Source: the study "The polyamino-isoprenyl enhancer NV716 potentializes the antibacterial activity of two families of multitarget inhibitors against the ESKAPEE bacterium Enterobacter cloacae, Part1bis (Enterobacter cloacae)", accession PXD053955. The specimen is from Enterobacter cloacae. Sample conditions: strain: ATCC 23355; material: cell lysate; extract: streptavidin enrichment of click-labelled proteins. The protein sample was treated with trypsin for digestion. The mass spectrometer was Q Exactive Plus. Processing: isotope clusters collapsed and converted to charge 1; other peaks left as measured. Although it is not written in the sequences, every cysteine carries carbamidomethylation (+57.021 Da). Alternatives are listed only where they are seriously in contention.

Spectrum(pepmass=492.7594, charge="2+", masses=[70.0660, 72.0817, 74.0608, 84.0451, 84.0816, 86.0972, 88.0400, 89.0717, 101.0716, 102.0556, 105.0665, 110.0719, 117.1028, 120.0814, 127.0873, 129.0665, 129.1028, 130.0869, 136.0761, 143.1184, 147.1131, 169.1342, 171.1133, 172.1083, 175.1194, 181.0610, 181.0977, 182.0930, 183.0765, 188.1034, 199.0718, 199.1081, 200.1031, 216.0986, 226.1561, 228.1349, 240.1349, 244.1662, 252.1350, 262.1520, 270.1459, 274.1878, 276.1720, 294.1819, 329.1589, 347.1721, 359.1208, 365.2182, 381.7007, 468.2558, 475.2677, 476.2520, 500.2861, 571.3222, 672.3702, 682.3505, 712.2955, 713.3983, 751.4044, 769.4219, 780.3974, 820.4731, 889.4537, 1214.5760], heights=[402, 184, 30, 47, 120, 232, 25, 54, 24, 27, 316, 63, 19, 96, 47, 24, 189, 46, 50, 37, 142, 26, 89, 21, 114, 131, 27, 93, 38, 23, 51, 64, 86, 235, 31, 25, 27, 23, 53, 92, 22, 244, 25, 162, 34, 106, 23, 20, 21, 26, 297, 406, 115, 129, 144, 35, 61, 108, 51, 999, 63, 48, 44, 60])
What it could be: {"SQPTAPEVR": 0.99}
Modified residues: none; Formula: C41H69N13O15; Error: +0.6 ppm; Matched intensity: 45%; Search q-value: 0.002; Neutral mass: 983.504 Da; Residues the ladder does not order: S1-Q2, P6-E7
What each peak is: 175.12 is y1, 274.19 is y2, 500.29 is y4, 571.32 is y5, 672.37 is y6, 769.42 is y7, 216.10 is b2, 199.07 is b2-NH3, 188.10 is a2, 171.11 is int PT-CO, 181.10 is int PT-H2O, 199.11 is int PT, 252.14 is int PTA-H2O, 270.15 is int PTA, 70.07 is Imm-P, 72.08 is Imm-V, 74.06 is Imm-T, 84.05 is Imm-E-H2O, 101.07 is Imm-Q, 102.06 is Imm-E